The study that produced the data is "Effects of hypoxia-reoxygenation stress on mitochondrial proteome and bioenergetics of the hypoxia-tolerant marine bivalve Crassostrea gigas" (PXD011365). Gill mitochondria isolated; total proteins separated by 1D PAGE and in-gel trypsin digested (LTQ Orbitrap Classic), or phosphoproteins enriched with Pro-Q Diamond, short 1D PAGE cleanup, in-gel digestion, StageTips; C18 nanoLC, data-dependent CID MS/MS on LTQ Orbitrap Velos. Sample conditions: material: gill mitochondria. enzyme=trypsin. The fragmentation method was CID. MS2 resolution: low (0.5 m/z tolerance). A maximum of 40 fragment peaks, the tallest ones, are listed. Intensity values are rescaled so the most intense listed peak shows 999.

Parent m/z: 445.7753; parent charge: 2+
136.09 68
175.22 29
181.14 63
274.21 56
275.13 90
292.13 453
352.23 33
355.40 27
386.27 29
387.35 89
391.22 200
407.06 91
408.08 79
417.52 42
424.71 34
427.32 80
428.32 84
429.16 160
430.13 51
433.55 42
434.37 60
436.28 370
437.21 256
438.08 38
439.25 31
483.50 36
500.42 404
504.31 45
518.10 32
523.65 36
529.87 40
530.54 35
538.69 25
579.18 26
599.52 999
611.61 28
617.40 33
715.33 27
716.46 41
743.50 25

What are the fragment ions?
175.22  y1 +R
387.35  y3 +LV
500.42  y4 +L
599.52  y5 +V
292.13  b2 +YQ
391.22  b3 +V
504.31  b4 +L
617.40  b5 +L
716.46  b6 +V
275.13  b2-NH3
436.28  parent-H2O++

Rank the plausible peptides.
{"YQVLLVR": 0.99}

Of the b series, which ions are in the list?
b2, b3, b4, b5 and b6.

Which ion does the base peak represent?
Peak m/z 599.52 -> y5: the last 5 residues (VLLVR), charge 1+.

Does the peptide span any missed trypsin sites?
Zero missed sites.

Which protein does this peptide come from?
Ras GTPase-activating-like protein IQGAP1 (A0A8W8HRH0), residues 577 to 583; the same sequence is also encoded elsewhere (other genes: 2).